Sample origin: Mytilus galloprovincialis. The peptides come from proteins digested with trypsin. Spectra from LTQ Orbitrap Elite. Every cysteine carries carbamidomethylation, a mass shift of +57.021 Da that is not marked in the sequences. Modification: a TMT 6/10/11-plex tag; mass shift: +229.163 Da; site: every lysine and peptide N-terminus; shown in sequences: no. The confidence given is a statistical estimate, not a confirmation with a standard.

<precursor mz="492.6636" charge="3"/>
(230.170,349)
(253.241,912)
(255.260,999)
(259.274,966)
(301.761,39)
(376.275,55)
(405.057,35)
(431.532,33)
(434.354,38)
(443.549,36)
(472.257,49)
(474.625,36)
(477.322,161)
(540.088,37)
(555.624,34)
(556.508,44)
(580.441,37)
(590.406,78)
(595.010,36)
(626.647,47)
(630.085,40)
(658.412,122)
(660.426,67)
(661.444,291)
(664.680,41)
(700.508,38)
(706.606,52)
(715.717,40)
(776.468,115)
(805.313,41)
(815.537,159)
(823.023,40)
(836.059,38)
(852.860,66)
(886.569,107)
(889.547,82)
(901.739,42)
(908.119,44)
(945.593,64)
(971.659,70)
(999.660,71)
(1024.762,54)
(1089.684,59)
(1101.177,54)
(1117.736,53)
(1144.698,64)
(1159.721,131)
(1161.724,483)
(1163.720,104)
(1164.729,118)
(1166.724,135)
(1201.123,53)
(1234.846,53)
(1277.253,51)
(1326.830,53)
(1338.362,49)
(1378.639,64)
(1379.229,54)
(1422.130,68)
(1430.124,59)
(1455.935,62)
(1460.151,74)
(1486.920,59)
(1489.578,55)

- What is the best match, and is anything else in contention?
  KLDALTK
Certainty: 99%

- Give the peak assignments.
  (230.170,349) tag ion
(253.241,912) unassigned
(255.260,999) unassigned
(259.274,966) unassigned
(301.761,39) unassigned
(376.275,55) y1
(405.057,35) unassigned
(431.532,33) unassigned
(434.354,38) unassigned
(443.549,36) unassigned
(472.257,49) unassigned
(474.625,36) unassigned
(477.322,161) y2
(540.088,37) unassigned
(555.624,34) unassigned
(556.508,44) unassigned
(580.441,37) unassigned
(590.406,78) y3
(595.010,36) unassigned
(626.647,47) unassigned
(630.085,40) unassigned
(658.412,122) unassigned
(660.426,67) unassigned
(661.444,291) y4
(664.680,41) unassigned
(700.508,38) b2
(706.606,52) unassigned
(715.717,40) unassigned
(776.468,115) y5
(805.313,41) unassigned
(815.537,159) b3
(823.023,40) unassigned
(836.059,38) unassigned
(852.860,66) unassigned
(886.569,107) b4
(889.547,82) y6
(901.739,42) unassigned
(908.119,44) unassigned
(945.593,64) unassigned
(971.659,70) a5
(999.660,71) b5
(1024.762,54) unassigned
(1089.684,59) unassigned
(1101.177,54) unassigned
(1117.736,53) unassigned
(1144.698,64) unassigned
(1159.721,131) unassigned
(1161.724,483) unassigned
(1163.720,104) unassigned
(1164.729,118) unassigned
(1166.724,135) unassigned
(1201.123,53) unassigned
(1234.846,53) unassigned
(1277.253,51) unassigned
(1326.830,53) unassigned
(1338.362,49) unassigned
(1378.639,64) unassigned
(1379.229,54) unassigned
(1422.130,68) unassigned
(1430.124,59) unassigned
(1455.935,62) unassigned
(1460.151,74) unassigned
(1486.920,59) unassigned
(1489.578,55) unassigned